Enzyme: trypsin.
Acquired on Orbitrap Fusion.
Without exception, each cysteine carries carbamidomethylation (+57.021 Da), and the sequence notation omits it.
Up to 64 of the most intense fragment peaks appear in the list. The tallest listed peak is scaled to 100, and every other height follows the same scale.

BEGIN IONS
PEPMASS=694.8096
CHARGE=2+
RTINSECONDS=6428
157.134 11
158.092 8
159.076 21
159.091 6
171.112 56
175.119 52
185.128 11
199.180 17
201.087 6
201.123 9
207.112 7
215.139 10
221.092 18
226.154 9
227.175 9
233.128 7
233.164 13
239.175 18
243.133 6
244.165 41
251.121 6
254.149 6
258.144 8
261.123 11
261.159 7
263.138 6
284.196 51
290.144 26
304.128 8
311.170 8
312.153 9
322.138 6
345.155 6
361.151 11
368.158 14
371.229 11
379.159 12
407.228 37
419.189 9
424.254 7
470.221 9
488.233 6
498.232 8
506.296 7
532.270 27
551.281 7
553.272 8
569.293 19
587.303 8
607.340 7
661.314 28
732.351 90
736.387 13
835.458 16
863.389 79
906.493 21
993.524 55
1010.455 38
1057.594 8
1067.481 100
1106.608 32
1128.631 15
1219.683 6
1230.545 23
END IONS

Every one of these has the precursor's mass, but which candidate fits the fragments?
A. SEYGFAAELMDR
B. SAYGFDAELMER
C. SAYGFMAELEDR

SAYGFMAELEDR, option C. Ion matches (b and y): 2 for A, 8 for B and 13 for C.

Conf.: 0.99
Marked peaks: y(9) = 1067.481; y(6) = 732.351; y(7) = 863.389; y(1) = 175.119; y(8) = 1010.455; y(5) = 661.314; y(4) = 532.270; y(2) = 290.144; y(10) = 1230.545; b(2) = 159.076; internal YG = 221.092; internal YGF = 368.158; b(4) = 379.159; b(4)-H2O = 361.151; internal EL-CO = 215.139; y(3) = 419.189; b(3)-H2O = 304.128; y(1)-NH3 = 158.092; internal AE = 201.087; b(3) = 322.138; internal EL = 243.133
Probable co-eluting peptide: VAILSAVETVYPK, 2+, precursor 695.40. Ions: b(2) = 171.112; y(2) = 244.165; b(3) = 284.196; y(3) = 407.228; y(4) = 506.296; y(5) = 607.340; y(6) = 736.387; y(7) = 835.458; y(8) = 906.493; y(9) = 993.524; y(10) = 1106.608; y(11) = 1219.683